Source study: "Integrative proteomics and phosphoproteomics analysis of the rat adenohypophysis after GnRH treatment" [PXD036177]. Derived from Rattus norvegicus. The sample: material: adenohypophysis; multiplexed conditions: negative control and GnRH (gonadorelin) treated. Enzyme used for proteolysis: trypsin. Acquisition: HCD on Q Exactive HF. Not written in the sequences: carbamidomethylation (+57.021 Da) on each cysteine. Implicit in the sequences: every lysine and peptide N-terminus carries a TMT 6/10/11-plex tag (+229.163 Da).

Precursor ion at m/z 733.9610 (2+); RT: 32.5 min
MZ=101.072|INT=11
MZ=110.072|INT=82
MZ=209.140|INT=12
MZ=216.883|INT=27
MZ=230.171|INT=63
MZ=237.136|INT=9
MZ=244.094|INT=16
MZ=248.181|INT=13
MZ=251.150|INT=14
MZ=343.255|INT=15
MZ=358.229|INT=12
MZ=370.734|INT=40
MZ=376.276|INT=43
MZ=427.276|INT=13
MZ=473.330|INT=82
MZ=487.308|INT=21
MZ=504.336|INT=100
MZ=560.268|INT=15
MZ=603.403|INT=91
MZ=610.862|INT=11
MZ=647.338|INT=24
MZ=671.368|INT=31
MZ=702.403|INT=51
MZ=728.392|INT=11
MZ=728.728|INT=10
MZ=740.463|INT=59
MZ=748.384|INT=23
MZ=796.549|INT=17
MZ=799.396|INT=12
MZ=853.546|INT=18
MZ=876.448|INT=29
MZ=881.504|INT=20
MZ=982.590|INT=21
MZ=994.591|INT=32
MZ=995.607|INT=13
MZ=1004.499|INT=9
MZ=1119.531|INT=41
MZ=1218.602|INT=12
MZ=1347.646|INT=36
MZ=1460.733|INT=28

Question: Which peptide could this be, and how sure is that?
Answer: QGGAQPLIPK
ID confidence: secure, 99%

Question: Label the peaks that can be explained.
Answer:
101.072	immonium Q
230.171	tag ion
358.229	b1+
376.276	y1+
473.330	y2+
671.368	b5+
796.549	y5+
881.504	b7+
994.591	b8+
Likely interfering peptide: IGSCTQQDVELHVQK (3+, m/z 734.07): b3+ 487.308, y2+ 504.336, y3+ 603.403, b4+ 647.338, y4+ 740.463, b5+ 748.384, y5+ 853.546, b6+ 876.448, y6+ 982.590, b7+ 1004.499, b8+ 1119.531, b9+ 1218.602, b10+ 1347.646, b11+ 1460.733